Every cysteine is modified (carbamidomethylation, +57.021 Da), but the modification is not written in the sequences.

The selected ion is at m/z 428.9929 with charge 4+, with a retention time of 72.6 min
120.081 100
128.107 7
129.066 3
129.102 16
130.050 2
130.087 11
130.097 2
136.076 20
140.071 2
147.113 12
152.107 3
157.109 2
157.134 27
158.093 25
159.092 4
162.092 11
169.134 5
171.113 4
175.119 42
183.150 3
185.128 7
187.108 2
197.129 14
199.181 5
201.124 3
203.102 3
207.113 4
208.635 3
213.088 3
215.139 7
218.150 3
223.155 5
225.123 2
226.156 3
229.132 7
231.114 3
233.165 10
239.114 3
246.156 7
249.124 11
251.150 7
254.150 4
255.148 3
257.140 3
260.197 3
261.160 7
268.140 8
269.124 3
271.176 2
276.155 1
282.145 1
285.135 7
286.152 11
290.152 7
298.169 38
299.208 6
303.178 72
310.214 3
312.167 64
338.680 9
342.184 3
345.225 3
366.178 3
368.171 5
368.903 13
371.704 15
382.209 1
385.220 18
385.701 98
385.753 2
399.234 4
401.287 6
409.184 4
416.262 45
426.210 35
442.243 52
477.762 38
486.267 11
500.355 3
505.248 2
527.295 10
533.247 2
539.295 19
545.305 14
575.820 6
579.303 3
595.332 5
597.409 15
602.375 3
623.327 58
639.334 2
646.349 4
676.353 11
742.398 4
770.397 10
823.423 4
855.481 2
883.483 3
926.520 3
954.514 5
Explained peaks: 175.119 = y1 +R, 246.156 = y2 +A, 303.178 = y3 +G, 416.262 = y4 +L, 208.635 = y4(2+), 545.305 = y5 +E, 646.349 = y6 +T, 385.220 = b3 +RLD, 486.267 = b4 +T, 623.327 = b5 +H, 312.167 = b5(2+), 770.397 = b6 +F, 385.701 = b6(2+), 883.483 = b7 +L, 442.243 = b7(2+), 954.514 = b8 +A, 477.762 = b8(2+), 157.109 = y1-18, 158.093 = y1-17, 229.132 = y2-17, 286.152 = y3-17, 399.234 = y4-17, 527.295 = y5-18, 575.820 = b10-18(2+), 595.332 = a5, 742.398 = a6, 855.481 = a7, 926.520 = a8, 129.066 = internal GA, 157.134 = internal LA-28, 171.113 = internal LG, 185.128 = internal LA, 197.129 = internal LT-18, 215.139 = internal LT, 233.165 = internal FL-28, 239.114 = internal TH, 257.140 = internal HF-28, 261.160 = internal FL, 285.135 = internal HF, 120.081 = imm F
Peptide: RLDTHFLALTELGAR
Posterior probability: 0.99
Could also be: none
Chemical formula: C76H125N23O22 | Monoisotopic mass: 1711.9370 Da | Bond coverage: 12 of 14 | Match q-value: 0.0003 | Precursor neutral mass: 1711.942 Da | Order not fixed by the main ion series: R1-D3

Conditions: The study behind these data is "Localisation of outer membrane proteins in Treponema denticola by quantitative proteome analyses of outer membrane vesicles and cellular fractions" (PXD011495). The sample was sourced from Treponema denticola ATCC 35405. Sample details: strain: ATCC 35405. The proteins underwent trypsin digestion. Precursors were fragmented using HCD; instrument: Q Exactive.